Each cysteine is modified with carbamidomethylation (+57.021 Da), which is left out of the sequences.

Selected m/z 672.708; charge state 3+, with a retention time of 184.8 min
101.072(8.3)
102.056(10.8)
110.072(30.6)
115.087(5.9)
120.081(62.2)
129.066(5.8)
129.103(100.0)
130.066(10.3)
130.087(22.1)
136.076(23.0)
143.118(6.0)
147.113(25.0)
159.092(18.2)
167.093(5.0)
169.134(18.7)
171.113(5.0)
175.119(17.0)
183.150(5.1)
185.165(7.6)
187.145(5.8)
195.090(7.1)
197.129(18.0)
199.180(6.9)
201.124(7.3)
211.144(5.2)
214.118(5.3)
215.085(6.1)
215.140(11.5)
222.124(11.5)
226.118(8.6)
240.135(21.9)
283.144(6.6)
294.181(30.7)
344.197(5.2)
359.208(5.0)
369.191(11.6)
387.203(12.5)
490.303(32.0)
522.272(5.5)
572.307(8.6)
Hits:
- (-17.03)-QKFYWGHKEILIPVFK: high, 90%
Elemental formula: C102H146N22O21
Monoisotopic mass: 2015.1033 Da
Explained intensity: 76%
Organism: Homo sapiens
Residues whose order the peaks leave open: Q1-K2, Y4-I12
Matched peaks:
ion	m/z
y1-H2O	129.103
imm. F	120.081
y4	490.303
y2	294.181
imm. H	110.072
y1	147.113
imm. Y	136.076
y1-NH3	130.087
b2	240.135
imm. W	159.092
y3^2	197.129
b3	387.203
b3-H2O	369.191
b2-H2O	222.124
imm. E	102.056
imm. Q	101.072
internal GH	195.090
internal PVF	344.197
internal IP	211.144
internal IP-CO	183.150
a3	359.208
internal GH-CO	167.093

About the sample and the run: In terms of species, the sample is from Homo sapiens. Sample details: material: peripheral blood mononuclear cells; treatment: untreated control; extract: cytoplasmic proteins; method: LC-MS/MS, Q Exactive. The digesting enzyme was trypsin. Tandem mass spectra were obtained by HCD.